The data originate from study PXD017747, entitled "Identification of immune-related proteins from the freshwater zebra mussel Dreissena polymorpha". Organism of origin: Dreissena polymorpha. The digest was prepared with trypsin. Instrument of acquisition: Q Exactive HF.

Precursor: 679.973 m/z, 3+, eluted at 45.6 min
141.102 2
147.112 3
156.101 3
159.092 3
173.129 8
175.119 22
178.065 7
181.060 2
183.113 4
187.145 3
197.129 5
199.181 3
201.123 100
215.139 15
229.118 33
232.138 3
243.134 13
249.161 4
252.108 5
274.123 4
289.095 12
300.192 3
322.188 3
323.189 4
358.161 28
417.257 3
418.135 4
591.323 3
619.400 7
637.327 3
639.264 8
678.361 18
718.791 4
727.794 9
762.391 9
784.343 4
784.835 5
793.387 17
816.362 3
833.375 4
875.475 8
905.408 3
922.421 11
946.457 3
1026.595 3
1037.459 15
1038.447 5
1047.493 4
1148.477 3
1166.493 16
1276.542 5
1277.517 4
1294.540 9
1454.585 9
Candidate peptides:
1. DIEIIC[Carbamidomethyl]QEDEDSSSNKR, probability 0.99
Share of listed intensity explained: 75%
Backbone bonds with an ion: 13 of 16
Protein: Microtubule-associated protein RP/EB family member 1 (DPMN_155014, A0A9D4J7I1)
Species: Dreissena polymorpha
Peak annotations:
201.123: a2+
229.118: b2+
358.161: b3+
175.119: y1+
678.361: y6+
793.387: y7+
1166.493: y10+
215.139: internal IE-CO
1037.459: y9+
243.134: internal IE
289.095: internal C[Carbamidomethyl]Q
922.421: y8+
1294.540: y11+
727.794: y12++
1454.585: y12+
639.264: y11-NH3++
1276.542: y11-H2O+
784.343: y13++
1277.517: y11-NH3+
274.123: internal IC[Carbamidomethyl]
718.791: y12-H2O++
905.408: y15++
1148.477: y10-H2O+
591.323: y5+
417.257: y3+